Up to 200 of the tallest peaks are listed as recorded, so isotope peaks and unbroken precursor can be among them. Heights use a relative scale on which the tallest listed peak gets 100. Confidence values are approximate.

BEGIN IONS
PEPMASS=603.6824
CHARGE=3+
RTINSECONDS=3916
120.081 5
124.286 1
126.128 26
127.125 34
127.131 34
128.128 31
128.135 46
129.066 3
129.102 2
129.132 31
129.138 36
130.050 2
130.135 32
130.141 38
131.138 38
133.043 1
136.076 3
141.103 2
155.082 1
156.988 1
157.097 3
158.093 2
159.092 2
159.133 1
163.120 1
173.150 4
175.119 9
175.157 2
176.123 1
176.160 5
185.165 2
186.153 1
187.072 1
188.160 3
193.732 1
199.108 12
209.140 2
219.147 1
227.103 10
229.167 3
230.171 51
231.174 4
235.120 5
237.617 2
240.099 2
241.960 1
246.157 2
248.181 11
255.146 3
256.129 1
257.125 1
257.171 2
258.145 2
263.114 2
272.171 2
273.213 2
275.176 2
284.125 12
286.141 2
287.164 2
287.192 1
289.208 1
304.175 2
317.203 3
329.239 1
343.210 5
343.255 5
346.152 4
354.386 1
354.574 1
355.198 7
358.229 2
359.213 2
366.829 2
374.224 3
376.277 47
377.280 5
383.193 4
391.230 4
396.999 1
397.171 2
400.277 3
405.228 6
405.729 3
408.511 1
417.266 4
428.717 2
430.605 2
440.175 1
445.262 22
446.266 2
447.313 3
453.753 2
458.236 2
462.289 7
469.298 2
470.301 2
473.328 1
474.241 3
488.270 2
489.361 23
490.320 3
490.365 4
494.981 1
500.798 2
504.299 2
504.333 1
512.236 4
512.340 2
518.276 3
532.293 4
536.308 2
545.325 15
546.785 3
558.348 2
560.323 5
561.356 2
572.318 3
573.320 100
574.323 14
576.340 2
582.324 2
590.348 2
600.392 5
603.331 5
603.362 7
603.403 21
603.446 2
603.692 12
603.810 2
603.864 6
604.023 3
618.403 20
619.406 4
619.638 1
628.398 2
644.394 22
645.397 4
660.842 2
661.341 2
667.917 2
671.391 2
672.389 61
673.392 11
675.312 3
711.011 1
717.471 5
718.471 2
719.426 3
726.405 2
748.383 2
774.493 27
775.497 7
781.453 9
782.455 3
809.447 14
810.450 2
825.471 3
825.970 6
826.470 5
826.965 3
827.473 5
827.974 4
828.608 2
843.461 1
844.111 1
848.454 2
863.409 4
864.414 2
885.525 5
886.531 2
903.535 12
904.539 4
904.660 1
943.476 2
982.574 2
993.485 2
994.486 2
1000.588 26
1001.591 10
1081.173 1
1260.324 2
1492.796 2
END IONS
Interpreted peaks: y1 +K[TMT6plex] 376.277, y2 +L 489.361, y3 +E 618.403, y4 +V 717.471, y5 +G 774.493, y6 +E 903.535, y7 +P 1000.588, y7^2+ 500.798, b1 +[TMT6plex]-S 317.203, b2 +G 374.224, b3 +A 445.262, b4 +Q 573.320, b5 +V 672.389, b6 +H 809.447, b6^2+ 405.228, b7^2+ +P 453.753, b8^2+ +E 518.276, b9^2+ +G 546.785, b11^2+ +VE 660.842, y3-18 600.392, y6-18 885.525, y7-18 982.574, y8-18^2+ 560.323, a1 289.208, a3 417.266, a4 545.325, a5 644.394, a6 781.453, internal-GA 129.066, internal-GV-28 129.102, internal-GV 157.097, internal-EG 187.072, internal-PE-28 199.108, internal-PE 227.103, internal-HP 235.120, internal-GAQ 257.125, internal-PEG 284.125, internal-EGV 286.141, internal-PEGV 383.193, internal-PEGVE 512.236, intact tag 230.171, reporter 126.128, reporter 127.125, reporter 127.131, reporter 128.128, reporter 128.135, reporter 129.132, reporter 129.138, reporter 130.135, reporter 130.141, reporter 131.138, intact tag 13C 231.174, y1 13C 377.280, b6^2+ 13C 405.729, b3 13C 446.266, y2 13C 490.365, b4 13C 574.323, y3 13C 619.406, a5 13C 645.397, b11^2+ 13C 661.341, b5 13C 673.392, y4 13C 718.471, y5 13C 775.497, a6 13C 782.455, b6 13C 810.450, y6-18 13C 886.531, y6 13C 904.539, y7 13C 1001.591
Leading candidate: [TMT6plex]-SGAQVHPEGVELK[TMT6plex] (confidence 99%)
Mods: a TMT 6/10/11-plex tag on the N-terminus and a TMT 6/10/11-plex tag on K13
Formula: C74[13C]8H135N19[15N]2O24
Calculated monoisotopic mass: 1808.0198 Da
Cleavages seen: 12 of 12
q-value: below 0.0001
Protein's organism: Mus musculus
Observed mass: 1808.025 Da

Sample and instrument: organism=Mus musculus. Recorded for this sample: material: spinal cord, Triton X-100 insoluble fraction; extract: 0.5% Triton X-100 insoluble fraction. Proteolysis was carried out with trypsin. The mass spectrometer used for acquisition was Orbitrap Fusion Lumos.